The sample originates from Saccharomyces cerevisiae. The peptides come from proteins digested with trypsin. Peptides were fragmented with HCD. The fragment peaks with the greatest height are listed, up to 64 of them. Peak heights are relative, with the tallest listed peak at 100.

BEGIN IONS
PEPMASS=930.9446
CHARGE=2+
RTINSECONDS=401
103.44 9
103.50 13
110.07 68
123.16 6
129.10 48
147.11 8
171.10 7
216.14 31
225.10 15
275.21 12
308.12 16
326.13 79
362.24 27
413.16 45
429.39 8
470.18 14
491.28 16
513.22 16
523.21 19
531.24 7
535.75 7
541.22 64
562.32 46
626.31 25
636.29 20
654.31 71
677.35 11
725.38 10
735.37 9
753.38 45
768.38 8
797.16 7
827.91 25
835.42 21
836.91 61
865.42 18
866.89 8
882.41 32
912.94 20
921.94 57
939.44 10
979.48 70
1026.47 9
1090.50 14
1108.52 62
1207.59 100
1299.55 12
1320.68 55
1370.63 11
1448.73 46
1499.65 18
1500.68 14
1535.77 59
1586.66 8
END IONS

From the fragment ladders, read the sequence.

The precursor has m/z 930.9446 and charge 2+, which gives a neutral mass of 1859.875 Da.

y fragments, read from the C-terminus, starting with one water and one proton (19.018):
y1 147.11: +128.09 = K
y2 275.21: +128.10 = K
y3 362.24: +87.03 = S
y4 491.28: +129.04 = E
y5 562.32: +71.04 = A
y6 677.35: +115.03 = D
y8 835.42: +158.07 = a gap (could be A + S, or G + T, in either order)
y10 979.48: +144.06 = a gap (could be G + S, in either order)
y11 1108.52: +129.04 = E
y12 1207.59: +99.07 = V
y13 1320.68: +113.09 = L/I
y? 1448.73: +128.05 = a gap (could be Q, or A + G, in either order)
y? 1535.77: +87.04 = S
MH+ exceeds the last y ion by 325.11, corresponding to unidentified residues

With a proton (1.007) as the starting point, the b ladder from the N-terminus reads:
b? 326.13: +325.12 = unidentified residues
b? 413.16: +87.03 = S
b? 470.18: +57.02 = G
b? 541.22: +71.04 = A
b? 654.31: +113.09 = L/I
b? 753.38: +99.07 = V
b? 882.41: +129.03 = E
b? 939.44: +57.03 = G
b? 1026.47: +87.03 = S
b? 1299.55: +273.08 = unidentified residues
b? 1586.66: +287.11 = a gap (could be T + W, in either order)
The whole peptide (MH+ - H2O) lies 256.21 above the last b ion, matching unidentified residues

These steps get as far as [gap 325.12]SGALVEGS[gap 158.07]DAESKK, leaving the gaps open. L stands for leucine or isoleucine, which have the same mass.

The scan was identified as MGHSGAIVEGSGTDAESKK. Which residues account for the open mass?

MGH accounts for the 325.12 gap (calc. 325.121).
GT accounts for the 158.07 gap (calc. 158.069).
Its calculated mass is 1859.868 Da, and the precursor gives 1859.875.

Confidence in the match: almost certain
Labelled peaks: y1 +K at 147.11, y2 +K at 275.21, y3 +S at 362.24, y4 +E at 491.28, y5 +A at 562.32, y6 +D at 677.35, y8 +GT at 835.42, y10 +GS at 979.48, y11 +E at 1108.52, y12 +V at 1207.59, y13 +I at 1320.68, y15 +GA at 1448.73, y16 +S at 1535.77, y16^2 at 768.38, y17^2 +H at 836.91, y18^2 +G at 865.42, b3 +MGH at 326.13, b4 +S at 413.16, b5 +G at 470.18, b6 +A at 541.22, b7 +I at 654.31, b8 +V at 753.38, b9 +E at 882.41, b10 +G at 939.44, b11 +S at 1026.47, b14 +GTD at 1299.55, b15 +A at 1370.63, b16 +E at 1499.65, b17 +S at 1586.66, y1-H2O at 129.10, y11-H2O at 1090.50, y17-H2O^2 at 827.91, b3-H2O at 308.12, b6-H2O at 523.21, b7-H2O at 636.29, b8-H2O at 735.37, a6 at 513.22, a7 at 626.31, a8 at 725.38, precursor-H2O^2 at 921.94, int(SK) at 216.14, int(HS) at 225.10, immonium H at 110.07